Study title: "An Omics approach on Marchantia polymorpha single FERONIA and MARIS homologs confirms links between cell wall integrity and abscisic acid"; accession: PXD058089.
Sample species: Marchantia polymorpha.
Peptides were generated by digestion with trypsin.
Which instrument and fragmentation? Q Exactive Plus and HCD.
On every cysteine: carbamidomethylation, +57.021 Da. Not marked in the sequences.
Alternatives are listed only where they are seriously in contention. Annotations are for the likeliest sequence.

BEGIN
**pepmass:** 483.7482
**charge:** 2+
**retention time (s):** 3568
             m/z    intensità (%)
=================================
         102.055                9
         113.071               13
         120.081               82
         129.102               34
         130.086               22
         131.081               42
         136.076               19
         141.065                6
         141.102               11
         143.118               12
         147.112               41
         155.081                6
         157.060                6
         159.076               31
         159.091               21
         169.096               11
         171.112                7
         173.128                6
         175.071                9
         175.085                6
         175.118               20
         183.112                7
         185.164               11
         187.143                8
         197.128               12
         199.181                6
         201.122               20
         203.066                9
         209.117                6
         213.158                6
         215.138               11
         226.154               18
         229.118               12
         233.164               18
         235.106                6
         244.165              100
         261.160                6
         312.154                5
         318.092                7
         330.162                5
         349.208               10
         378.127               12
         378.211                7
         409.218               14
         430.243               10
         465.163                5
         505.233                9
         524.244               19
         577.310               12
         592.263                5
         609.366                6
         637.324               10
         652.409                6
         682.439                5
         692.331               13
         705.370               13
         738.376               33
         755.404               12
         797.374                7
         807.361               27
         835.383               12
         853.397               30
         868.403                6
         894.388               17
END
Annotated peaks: 175.12 = y1, 409.22 = y3, 524.24 = y4, 637.32 = y5, 738.38 = y6, 853.40 = y7, 229.12 = b2, 330.16 = b3, 835.38 = y7-H2O, 312.15 = b3-H2O, 201.12 = a2, 120.08 = imm F
Putative peptide: IDTLDFSR (confidence 0.99)
Elemental formula: C42H67N11O15 | Calculated mass: 965.4818 Da | Explained intensity: 27% | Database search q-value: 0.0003 | Protein match: Protein kinase domain-containing protein (Mp_4g01430, A0AAF6B564) | Taxon: Marchantia polymorpha | Observed mass: 965.482 Da | Residues the ladder does not order: F6-S7